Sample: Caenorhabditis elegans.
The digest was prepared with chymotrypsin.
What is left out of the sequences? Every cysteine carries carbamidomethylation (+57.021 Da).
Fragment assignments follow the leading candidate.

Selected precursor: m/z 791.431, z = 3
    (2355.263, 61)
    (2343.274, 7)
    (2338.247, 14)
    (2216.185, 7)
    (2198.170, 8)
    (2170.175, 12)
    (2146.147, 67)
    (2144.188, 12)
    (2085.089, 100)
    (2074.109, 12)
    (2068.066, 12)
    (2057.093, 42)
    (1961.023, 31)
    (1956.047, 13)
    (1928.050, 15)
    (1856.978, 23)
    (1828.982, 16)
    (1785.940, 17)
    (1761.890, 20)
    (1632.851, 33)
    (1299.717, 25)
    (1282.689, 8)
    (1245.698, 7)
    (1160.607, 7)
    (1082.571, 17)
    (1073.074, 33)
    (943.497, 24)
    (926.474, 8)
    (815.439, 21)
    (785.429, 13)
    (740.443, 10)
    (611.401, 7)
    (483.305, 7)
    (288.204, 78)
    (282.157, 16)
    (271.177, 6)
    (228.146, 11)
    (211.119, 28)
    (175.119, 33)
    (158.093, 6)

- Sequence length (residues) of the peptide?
  A total of 22 residues.

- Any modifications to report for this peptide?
  No modifications to list.

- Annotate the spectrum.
  y1-NH3 158.093, y1 175.119, b2-NH3 211.119, b2 228.146, y2-NH3 271.177, b3-NH3 282.157, y2 288.204, b5 483.305, b6 611.401, b7 740.443, prec-H2O+++ 785.429, y8 815.439, y9-NH3 926.474, y9 943.497, y20++ 1073.074, y10-NH3 1082.571, b11 1160.607, y12-NH3 1282.689, y12 1299.717, y15 1632.851, y16 1761.890, b17 1785.940, a18 1828.982, b18 1856.978, a19 1928.050, b19 1956.047, y18 1961.023, y19-NH3 2057.093, b20-NH3 2068.066, y19 2074.109, b20 2085.089, a21 2170.175, b21 2198.170

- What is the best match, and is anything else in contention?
  ARAIAKEGFESIRQGGNAVEIR, probability 99%

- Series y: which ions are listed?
  y1, y2, y8, y9, y12, y15, y16, y18, y19 and y20.